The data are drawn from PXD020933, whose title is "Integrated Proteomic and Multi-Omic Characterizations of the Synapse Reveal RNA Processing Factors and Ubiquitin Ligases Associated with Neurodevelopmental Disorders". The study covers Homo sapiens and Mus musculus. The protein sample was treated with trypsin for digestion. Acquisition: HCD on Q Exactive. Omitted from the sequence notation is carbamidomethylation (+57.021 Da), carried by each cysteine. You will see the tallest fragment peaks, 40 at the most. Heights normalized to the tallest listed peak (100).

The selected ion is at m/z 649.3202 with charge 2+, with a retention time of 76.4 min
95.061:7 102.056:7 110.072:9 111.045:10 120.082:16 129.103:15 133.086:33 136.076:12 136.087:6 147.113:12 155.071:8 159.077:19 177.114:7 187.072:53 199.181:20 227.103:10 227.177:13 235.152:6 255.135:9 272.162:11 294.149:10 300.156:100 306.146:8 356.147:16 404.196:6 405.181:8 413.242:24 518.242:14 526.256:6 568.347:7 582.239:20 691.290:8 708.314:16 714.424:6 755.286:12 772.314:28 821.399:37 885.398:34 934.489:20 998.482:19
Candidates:
#1 DALLLW(+3.99)CQM(+15.99)K (highly likely)
Modifications: oxidation to kynurenine on W6 and oxidation on M9; Error: +4.0 ppm; Share of listed intensity explained: 72%; Cleavages seen: 7 of 9; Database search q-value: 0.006; Measured neutral mass: 1296.626 Da; Residues the ladder does not order: D1-A2, C7-Q8
Fragment matches:
y1-H2O	129.103
y1	147.113
a2	159.077
b2	187.072
internal LL-CO	199.181
internal LL	227.177
a3	272.162
y2	294.149
b3	300.156
y3-H2O	404.196
y3-NH3	405.181
b4	413.242
y4-CH4SO	518.242
y4	582.239
y5-CH4SO	708.314
y5-NH3	755.286
y5	772.314
y6-CH4SO	821.399
y6	885.398
y7-CH4SO	934.489
y7	998.482